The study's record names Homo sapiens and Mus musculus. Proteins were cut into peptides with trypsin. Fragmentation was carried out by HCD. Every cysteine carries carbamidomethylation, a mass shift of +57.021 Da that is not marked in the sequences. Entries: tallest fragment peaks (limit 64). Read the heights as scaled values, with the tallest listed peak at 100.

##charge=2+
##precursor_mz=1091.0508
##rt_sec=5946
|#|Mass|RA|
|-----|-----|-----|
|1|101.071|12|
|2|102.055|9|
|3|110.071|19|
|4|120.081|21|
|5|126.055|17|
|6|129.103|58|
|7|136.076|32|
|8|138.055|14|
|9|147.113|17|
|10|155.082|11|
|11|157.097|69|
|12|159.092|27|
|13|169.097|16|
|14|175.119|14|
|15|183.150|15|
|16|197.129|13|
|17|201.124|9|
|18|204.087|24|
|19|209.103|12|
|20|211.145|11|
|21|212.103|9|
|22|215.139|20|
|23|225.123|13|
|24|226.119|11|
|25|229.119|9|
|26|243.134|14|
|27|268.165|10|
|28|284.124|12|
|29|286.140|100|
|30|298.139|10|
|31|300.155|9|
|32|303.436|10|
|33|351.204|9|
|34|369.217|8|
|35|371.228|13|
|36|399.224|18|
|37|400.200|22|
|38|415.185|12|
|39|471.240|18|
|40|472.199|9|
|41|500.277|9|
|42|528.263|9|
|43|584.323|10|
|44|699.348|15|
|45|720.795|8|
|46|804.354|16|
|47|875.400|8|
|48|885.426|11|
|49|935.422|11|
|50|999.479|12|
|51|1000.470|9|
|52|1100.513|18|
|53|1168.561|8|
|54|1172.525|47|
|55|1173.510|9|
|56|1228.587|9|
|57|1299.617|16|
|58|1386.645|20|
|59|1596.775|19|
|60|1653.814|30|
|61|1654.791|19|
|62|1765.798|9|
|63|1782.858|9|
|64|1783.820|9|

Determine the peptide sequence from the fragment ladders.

From precursor m/z 1091.0508 and charge 2+, the neutral mass comes to 2180.087 Da.

Series: y; read from: C-terminus; start: water plus a proton (19.018):
y? 400.200: +381.182 = an unread stretch
y? 471.240: +71.040 = A
y? 584.323: +113.083 = L/I
y? 699.348: +115.025 = D
y? 885.426: +186.078 = W
y? 999.479: +114.053 = N
y? 1100.513: +101.034 = T
y? 1228.587: +128.074 = Q
y? 1299.617: +71.030 = A
y? 1386.645: +87.028 = S
y? 1596.775: +210.130 = a gap that could be L/I + P
y? 1653.814: +57.039 = G
y? 1782.858: +129.044 = E
Final y -> MH+: 398.24 = an unread stretch

The b ions, taken from the N-terminus, build up from a proton (1.007):
b? 157.097: +156.090 = a gap that could be R, or G + V
b? 286.140: +129.043 = E
b? 399.224: +113.084 = L/I
b? 528.263: +129.039 = E

The steps fix [156.090]ELEG[210.130]SAQTNWDLA[381.182], where a mass stands for residues that they leave open. Read L as L or I.

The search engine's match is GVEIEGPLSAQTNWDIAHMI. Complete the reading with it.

The gap of 156.090 is GV, calculated 156.090.
The gap of 210.130 is PL, calculated 210.137.
The gap of 381.182 is HMI, calculated 381.183.
The whole peptide comes to 2180.057 Da, against 2180.087 measured.

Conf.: 90%
Fragment assignments: b3 286.140; b2 157.097; a2 129.103; y15 1653.814; immonium W 159.092; y3 400.200; y12 1386.645; internal-EI-CO 215.139; y14 1596.775; immonium H 110.071; y4 471.240; y9 1100.513; b4 399.224; y11 1299.617; internal-PL-CO 183.150; y6 699.348; internal-EI 243.134; internal-EI-H2O 225.123; a4 371.228; internal-AH 209.103; immonium Q 101.071; y8 999.479; internal-EGP 284.124; y7 885.426; internal-GP 155.082; internal-PL 211.145; y5 584.323; internal-GPL 268.165; y10 1228.587; immonium E 102.055; internal-LS 201.124; y16 1782.858; b5 528.263; y16-NH3 1765.798; internal-IEG 300.155; internal-VE 229.119; internal-PLSA 369.217